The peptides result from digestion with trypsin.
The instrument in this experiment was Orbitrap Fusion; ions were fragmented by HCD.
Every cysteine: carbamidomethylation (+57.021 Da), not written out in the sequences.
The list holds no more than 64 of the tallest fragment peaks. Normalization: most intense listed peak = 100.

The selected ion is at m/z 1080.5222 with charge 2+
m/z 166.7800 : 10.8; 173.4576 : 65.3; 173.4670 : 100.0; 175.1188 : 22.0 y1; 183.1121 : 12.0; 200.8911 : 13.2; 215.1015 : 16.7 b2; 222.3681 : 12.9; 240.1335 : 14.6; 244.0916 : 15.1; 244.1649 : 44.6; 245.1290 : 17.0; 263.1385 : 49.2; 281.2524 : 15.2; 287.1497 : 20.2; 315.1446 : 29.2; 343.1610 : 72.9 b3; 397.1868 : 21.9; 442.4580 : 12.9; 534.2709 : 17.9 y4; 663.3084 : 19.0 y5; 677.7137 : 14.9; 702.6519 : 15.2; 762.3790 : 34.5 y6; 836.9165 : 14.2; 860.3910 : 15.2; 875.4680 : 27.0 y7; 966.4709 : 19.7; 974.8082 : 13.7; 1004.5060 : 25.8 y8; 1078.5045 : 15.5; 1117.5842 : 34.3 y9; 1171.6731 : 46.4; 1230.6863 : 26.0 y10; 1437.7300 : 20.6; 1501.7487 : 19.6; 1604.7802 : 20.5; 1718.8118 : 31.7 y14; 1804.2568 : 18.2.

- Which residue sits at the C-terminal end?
  R, arginine.

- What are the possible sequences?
  VDQVDDEELLELVEMEVR
ID confidence: firm, 99%

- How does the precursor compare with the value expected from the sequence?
  The theoretical m/z is 1080.5225, which gives an error of -0.2 ppm.